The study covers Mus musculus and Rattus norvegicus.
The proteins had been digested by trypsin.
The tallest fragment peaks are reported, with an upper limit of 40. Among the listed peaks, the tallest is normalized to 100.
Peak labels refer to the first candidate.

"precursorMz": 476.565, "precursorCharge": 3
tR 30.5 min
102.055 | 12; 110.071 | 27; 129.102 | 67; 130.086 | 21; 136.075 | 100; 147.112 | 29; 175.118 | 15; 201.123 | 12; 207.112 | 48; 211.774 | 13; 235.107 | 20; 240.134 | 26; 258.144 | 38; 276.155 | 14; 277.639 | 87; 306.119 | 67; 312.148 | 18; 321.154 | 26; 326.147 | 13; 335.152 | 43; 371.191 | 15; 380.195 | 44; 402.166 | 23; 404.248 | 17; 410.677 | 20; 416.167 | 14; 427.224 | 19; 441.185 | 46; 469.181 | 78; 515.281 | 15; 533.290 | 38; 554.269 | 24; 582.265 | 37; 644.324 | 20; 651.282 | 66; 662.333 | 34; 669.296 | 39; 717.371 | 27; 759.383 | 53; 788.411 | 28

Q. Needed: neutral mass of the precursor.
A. Computed: 1426.673 Da. Method: (m/z − 1.00728) × 3.

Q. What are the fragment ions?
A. 147.11 (y1) | 276.16 (y2) | 404.25 (y3) | 533.29 (y4) | 662.33 (y5) | 759.38 (y6) | 380.20 (y6^2) | 306.12 (b3) | 469.18 (b4) | 582.27 (b5) | 669.30 (b6) | 335.15 (b6^2) | 129.10 (y1-H2O) | 130.09 (y1-NH3) | 258.14 (y2-H2O) | 515.28 (y4-H2O) | 644.32 (y5-H2O) | 371.19 (y6-H2O^2) | 651.28 (b6-H2O) | 326.15 (b6-H2O^2) | 441.19 (a4) | 554.27 (a5) | 201.12 (LS internal) | 427.22 (LSPE internal) | 102.06 (imm E) | 110.07 (imm H) | 136.08 (imm Y)

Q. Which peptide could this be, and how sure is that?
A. (pyro)-QGHYLSPEEKEK
Reliability: secure, 99%

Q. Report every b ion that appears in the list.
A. b3, b4, b5 and b6.